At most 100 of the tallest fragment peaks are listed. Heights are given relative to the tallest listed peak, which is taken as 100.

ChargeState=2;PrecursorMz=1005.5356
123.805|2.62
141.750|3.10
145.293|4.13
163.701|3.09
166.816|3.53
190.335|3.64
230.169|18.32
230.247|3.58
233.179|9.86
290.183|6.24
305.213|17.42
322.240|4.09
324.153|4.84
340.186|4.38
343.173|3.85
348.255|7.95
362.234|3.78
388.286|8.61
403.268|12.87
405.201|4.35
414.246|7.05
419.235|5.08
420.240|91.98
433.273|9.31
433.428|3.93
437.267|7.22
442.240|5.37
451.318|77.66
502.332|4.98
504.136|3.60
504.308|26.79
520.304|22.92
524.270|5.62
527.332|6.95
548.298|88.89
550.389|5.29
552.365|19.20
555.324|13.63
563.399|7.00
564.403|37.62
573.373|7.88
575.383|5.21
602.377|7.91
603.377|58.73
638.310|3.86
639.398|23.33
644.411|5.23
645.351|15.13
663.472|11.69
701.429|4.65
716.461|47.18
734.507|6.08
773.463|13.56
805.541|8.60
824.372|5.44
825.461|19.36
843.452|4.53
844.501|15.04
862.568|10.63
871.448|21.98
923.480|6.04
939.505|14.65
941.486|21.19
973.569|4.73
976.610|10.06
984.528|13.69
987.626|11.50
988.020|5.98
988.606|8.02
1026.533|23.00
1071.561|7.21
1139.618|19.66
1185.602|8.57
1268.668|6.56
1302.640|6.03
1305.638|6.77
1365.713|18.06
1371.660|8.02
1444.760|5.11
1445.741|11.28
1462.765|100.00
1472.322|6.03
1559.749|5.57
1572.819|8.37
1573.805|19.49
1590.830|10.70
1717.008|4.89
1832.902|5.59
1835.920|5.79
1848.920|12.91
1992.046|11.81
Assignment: [+304.2071]-DQPPELSNGESTK[+304.2071] (near certain, 99%)
Formula: C73[13C]14H142N18[15N]4O31
Monoisotopic mass: 2009.0562 Da
Mass error: +0.2 ppm
Intensity explained: 55%
Backbone bonds with an ion: 11 of 12
Species: Mus musculus
Neutral mass: 2009.057 Da
Residues whose order the peaks leave open: G9-E10
What each peak is: 305.213 [cleaved tag]; 324.153 [int. PPE]; 340.186 [int. PEL]; 420.240 [b1]; 451.318 [y1]; 520.304 [a2]; 524.270 [int. PPELS]; 548.298 [b2]; 552.365 [y2]; 638.310 [int. PPELSN]; 639.398 [y3]; 645.351 [b3]; 825.461 [y5]; 843.452 [a5]; 871.448 [b5]; 939.505 [y6]; 984.528 [b6]; 1026.533 [y7]; 1071.561 [b7]; 1139.618 [y8]; 1185.602 [b8]; 1268.668 [y9]; 1365.713 [y10]; 1371.660 [b10]; 1444.760 [y11-H2O]; 1445.741 [y11-NH3]; 1462.765 [y11]; 1559.749 [b12]; 1572.819 [y12-H2O]; 1573.805 [y12-NH3]; 1590.830 [y12]

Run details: Derived from Mus musculus. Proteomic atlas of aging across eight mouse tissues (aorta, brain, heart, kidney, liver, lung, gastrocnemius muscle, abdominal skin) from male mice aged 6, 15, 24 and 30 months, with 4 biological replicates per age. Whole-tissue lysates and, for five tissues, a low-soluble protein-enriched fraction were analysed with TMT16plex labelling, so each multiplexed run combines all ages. Sample details: strain: C57BL/6J; genotype: wild type; mixed in run: ages 6, 15, 24 and 30 months. Cleavage enzyme: trypsin. The mass spectrometer was Orbitrap Fusion Lumos.